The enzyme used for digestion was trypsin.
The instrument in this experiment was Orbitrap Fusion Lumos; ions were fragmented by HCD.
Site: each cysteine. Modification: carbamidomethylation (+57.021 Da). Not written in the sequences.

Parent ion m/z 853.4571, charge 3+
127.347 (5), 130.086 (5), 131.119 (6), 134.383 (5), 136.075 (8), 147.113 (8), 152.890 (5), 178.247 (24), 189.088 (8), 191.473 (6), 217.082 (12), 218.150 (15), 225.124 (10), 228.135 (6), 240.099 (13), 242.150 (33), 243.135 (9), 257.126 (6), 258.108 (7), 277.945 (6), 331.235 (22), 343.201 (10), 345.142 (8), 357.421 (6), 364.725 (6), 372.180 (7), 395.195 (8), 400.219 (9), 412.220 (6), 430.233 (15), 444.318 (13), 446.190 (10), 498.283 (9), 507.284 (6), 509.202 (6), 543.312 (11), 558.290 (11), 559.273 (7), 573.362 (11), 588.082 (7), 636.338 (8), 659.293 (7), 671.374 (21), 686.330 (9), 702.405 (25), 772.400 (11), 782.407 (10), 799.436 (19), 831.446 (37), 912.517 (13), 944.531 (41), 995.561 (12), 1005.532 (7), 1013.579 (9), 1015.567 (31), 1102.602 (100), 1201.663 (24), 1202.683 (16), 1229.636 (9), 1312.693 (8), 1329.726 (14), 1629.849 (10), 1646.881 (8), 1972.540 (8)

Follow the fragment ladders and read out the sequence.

The neutral mass is 2557.349 Da for the 3+ precursor at m/z 853.4571.

y ions: C-terminus first, starting mass water plus a proton (19.018):
y1 147.113: +128.095 = K
y2 218.150: +71.037 = A
y3 331.235: +113.085 = L/I
y4 444.318: +113.083 = L/I
y5 573.362: +129.044 = E
y6 702.405: +129.043 = E
y7 831.446: +129.041 = E
y8 944.531: +113.085 = L/I
y9 1015.567: +71.036 = A
y10 1102.602: +87.035 = S
y11 1201.663: +99.061 = V
y12 1329.726: +128.063 = Q
What remains between the final y ion and the whole peptide (MH+)? 1228.63 = an unread stretch

The b-ion series, read from the N-terminus, with a start of 1.007 (one proton):
b2 242.150: +241.143 = maybe L/I + Q; order not shown
b3 343.201: +101.051 = T
b4 430.233: +87.032 = S
b5 543.312: +113.079 = L/I
b6 671.374: +128.062 = Q
b7 799.436: +128.062 = Q
b8 912.517: +113.081 = L/I
b9 1013.579: +101.062 = T
b11 1229.636: +216.057 = maybe D + T, or E + S; order not shown

Reading, N- to C-terminus: [241.143 Da]TSLQQLT[216.057 Da]QVSALEEELLAK (unresolved stretches are given as masses). Any L could be I.

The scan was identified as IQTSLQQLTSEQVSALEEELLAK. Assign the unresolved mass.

- IQ: calculated 241.143, observed 241.143
- SE: calculated 216.075, observed 216.057
Whole peptide: calculated 2557.349 Da, measured 2557.349.

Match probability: 99%
Marked peaks: 130.09 is y1-17; 147.11 is y1; 189.09 is int TS; 217.08 is int SE; 218.15 is y2; 225.12 is b2-17; 228.14 is int QV; 240.10 is int EQ-18; 242.15 is b2; 243.14 is int LE; 257.13 is int QQ; 258.11 is int EQ; 331.24 is y3; 343.20 is b3; 345.14 is int SEQ; 372.18 is int LEE; 412.22 is b4-18; 430.23 is b4; 444.32 is y4; 446.19 is int TSEQ; 543.31 is b5; 573.36 is y5; 671.37 is b6; 702.41 is y6; 782.41 is b7-17; 799.44 is b7; 831.45 is y7; 912.52 is b8; 944.53 is y8; 995.56 is b9-18; 1013.58 is b9; 1015.57 is y9; 1102.60 is y10; 1201.66 is y11; 1229.64 is b11; 1312.69 is y12-17; 1329.73 is y12